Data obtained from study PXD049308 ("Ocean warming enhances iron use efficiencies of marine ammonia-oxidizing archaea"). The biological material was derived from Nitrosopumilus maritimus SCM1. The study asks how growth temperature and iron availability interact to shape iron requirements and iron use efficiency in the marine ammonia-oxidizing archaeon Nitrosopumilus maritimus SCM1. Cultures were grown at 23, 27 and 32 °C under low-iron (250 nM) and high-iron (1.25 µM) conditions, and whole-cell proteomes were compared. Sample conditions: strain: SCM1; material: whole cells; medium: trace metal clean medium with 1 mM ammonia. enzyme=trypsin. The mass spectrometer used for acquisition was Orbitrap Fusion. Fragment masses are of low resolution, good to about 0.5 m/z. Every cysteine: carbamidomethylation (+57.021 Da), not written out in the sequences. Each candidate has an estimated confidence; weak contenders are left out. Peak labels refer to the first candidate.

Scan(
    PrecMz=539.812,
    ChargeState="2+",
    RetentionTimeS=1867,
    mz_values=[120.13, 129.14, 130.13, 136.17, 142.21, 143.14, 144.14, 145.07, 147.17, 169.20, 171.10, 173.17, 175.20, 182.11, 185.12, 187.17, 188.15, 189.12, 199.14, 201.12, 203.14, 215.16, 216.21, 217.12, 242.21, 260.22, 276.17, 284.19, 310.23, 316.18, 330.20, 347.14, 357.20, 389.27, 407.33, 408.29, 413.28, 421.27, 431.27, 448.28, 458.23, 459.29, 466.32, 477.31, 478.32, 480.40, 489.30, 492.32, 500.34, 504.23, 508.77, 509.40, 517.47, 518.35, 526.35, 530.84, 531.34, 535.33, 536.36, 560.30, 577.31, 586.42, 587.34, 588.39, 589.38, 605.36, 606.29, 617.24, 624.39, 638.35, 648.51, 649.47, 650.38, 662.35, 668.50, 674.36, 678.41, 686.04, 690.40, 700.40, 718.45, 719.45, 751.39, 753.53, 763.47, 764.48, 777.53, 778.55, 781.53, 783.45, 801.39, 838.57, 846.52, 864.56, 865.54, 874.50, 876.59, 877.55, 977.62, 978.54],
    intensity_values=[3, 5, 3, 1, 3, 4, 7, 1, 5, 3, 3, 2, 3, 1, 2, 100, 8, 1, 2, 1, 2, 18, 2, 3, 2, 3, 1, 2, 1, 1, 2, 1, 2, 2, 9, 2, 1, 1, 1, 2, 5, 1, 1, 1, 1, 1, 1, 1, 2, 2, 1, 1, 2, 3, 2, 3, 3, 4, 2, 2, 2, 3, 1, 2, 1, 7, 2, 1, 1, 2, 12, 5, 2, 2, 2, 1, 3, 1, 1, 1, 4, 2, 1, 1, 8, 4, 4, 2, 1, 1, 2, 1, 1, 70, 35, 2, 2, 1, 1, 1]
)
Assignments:
147.17	y1 +K
260.22	y2 +L
407.33	y3 +F
535.33	y4 +Q
648.51	y5 +I
763.47	y6 +D
864.56	y7 +T
215.16	b2 +TI
129.14	y1-H2O
242.21	y2-H2O
389.27	y3-H2O
518.35	y4-NH3
187.17	a2
530.84	p-H2O^2
120.13	immonium F
408.29	y3 iso1
649.47	y5 iso1
764.48	y6 iso1
865.54	y7 iso1
Candidate: TITDIQFLK (confidence 0.99)
PTMs: none
Formula: C50H83N11O15
Calculated monoisotopic mass: 1077.6070 Da
Explained intensity: 64%
Protein match: Uncharacterized protein (Nmar_1445, A9A3S9)
Protein positions: 160-168
Precursor neutral mass: 1077.609 Da